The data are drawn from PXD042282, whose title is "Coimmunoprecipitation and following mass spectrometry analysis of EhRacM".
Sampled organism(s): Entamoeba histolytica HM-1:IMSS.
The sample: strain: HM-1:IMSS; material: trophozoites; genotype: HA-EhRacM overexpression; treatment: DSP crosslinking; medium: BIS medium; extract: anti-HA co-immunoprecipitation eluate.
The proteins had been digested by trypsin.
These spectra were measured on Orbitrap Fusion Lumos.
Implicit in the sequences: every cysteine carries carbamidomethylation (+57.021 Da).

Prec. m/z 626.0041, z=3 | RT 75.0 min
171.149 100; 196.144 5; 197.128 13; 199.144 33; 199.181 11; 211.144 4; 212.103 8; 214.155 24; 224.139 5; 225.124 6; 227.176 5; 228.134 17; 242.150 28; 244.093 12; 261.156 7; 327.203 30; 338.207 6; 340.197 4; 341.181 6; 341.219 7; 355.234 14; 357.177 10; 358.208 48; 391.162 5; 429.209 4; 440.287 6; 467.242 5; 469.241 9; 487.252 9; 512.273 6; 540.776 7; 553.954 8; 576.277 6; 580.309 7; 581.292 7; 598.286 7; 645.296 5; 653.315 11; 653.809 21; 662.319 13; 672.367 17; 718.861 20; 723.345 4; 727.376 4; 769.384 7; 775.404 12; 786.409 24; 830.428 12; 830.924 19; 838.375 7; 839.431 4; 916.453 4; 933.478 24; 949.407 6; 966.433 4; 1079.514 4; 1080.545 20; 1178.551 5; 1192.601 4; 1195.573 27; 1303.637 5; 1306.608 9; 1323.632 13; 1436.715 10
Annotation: y2 +NK = 261.156, y3 +P = 358.208, y4 +E = 487.252, y6 +GK = 672.367, y7 +N = 786.409, y8 +F = 933.478, y8++ = 467.242, y9 +F = 1080.545, y9++ = 540.776, y10 +D = 1195.573, y10++ = 598.286, y11 +Q = 1323.632, y11++ = 662.319, y12 +L = 1436.715, y12++ = 718.861, y13++ +L = 775.404, y14++ +Q = 839.431, b2 +VV = 199.144, b3 +Q = 327.203, b4 +L = 440.287, y3-H2O = 340.197, y3-NH3 = 341.181, y4-H2O = 469.241, y7-NH3 = 769.384, y8-NH3 = 916.453, y10-NH3 = 1178.551, y11-NH3 = 1306.608, y11-H2O++ = 653.315, y11-NH3++ = 653.809, y14-H2O++ = 830.428, y14-NH3++ = 830.924, a2 = 171.149, LL-CO internal = 199.181, PN internal = 212.103, QL-CO internal = 214.155, LL internal = 227.176, VQ internal = 228.134, QL internal = 242.150, QD internal = 244.093, VQL internal = 341.219, QLL internal = 355.234, LQD internal = 357.177, QDF internal = 391.162, NGKE internal = 429.209
Proposed peptides:
1. VVQLLQDFFNGKEPNK 0.99
Mods: none | Chemical formula: C86H134N22O25 | Calculated mass: 1874.9890 Da | Precursor error: +0.8 ppm | Protein's organism: Entamoeba histolytica | Neutral mass: 1874.990 Da | Order not shown by the fragments: G11-K12, N15-K16